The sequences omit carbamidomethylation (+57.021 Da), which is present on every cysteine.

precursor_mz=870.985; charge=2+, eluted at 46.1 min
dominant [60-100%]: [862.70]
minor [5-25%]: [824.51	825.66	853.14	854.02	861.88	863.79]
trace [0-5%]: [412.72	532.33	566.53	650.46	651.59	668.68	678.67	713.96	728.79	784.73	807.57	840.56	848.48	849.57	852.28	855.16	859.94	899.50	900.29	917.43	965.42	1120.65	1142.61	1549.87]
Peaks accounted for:
- 824.51: y7
- 678.67: y12²⁺
- 713.96: y13²⁺
- 917.43: b8
- 899.50: b8-H2O
- 861.88: precursor-H2O²⁺
- 825.66: y7 iso1
Interpretation: QWAPVYGDLPLGLRR
Match probability: 60%
Other contenders: none

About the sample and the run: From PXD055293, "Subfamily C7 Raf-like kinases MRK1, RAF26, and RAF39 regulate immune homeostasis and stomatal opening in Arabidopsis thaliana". Sample source (organism): Arabidopsis thaliana. The sample: extract: anti-GFP immunoprecipitation. For digestion, trypsin was used. The instrument in this experiment was Orbitrap Fusion. The fragment scans are low resolution (about ±0.5 m/z).